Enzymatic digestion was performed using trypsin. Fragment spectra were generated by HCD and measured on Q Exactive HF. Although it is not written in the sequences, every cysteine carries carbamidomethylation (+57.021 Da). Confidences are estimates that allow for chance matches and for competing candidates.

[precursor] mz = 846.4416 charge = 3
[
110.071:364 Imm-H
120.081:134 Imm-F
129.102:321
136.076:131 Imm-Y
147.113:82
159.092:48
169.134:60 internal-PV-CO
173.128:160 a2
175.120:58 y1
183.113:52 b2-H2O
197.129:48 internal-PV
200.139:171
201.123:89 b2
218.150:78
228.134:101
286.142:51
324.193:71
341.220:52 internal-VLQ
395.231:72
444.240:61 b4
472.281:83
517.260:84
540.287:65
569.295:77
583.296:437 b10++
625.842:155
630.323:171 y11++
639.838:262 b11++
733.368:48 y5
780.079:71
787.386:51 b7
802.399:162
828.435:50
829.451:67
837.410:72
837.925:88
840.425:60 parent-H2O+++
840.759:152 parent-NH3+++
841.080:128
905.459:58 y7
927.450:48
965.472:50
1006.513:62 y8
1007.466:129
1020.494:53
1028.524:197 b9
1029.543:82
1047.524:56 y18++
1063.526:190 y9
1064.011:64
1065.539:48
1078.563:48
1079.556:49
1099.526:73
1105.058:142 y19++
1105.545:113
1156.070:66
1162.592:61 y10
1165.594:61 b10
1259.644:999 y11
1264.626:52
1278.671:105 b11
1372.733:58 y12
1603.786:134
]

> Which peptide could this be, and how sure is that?
SLKDEDVLQHLPVGTTATFYFR [99%]